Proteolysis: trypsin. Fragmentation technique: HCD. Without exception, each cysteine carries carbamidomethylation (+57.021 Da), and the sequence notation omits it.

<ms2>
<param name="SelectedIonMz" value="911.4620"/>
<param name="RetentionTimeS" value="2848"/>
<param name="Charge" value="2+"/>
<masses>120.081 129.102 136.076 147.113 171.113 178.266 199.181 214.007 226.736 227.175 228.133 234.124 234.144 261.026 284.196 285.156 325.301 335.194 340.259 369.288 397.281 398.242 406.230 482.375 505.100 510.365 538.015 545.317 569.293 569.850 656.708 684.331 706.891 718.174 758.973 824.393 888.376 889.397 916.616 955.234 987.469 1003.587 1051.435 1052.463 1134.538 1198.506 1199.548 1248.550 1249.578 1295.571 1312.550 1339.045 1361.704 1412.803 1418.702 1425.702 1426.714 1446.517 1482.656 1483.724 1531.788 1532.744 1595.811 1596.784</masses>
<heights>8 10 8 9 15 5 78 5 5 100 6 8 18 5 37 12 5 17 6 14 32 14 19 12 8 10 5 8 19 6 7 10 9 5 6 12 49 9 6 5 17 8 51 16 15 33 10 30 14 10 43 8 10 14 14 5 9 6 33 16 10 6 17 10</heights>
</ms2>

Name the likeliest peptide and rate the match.
ILLGLNFYGM(ox)DYATSK
Probability: 99%

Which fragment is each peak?
immonium F	120.08
y1-H2O	129.10
immonium Y	136.08
y1	147.11
int(LG)	171.11
a2	199.18
b2	227.18
int(LN)	228.13
y2	234.14
int(LLG)	284.20
int(GLN)	285.16
y3	335.19
b3	340.26
a4	369.29
b4	397.28
int(LGLN)	398.24
y4	406.23
b5	510.37
y5	569.29
y8	888.38
y9	1051.44
y10	1198.51
y11-CH4SO	1248.55
y11	1312.55
y13	1482.66

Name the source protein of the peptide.
Chitinase domain-containing protein 1 (CHID1, Q9BWS9), residues 295 to 310.

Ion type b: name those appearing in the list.
b2, b3, b4 and b5.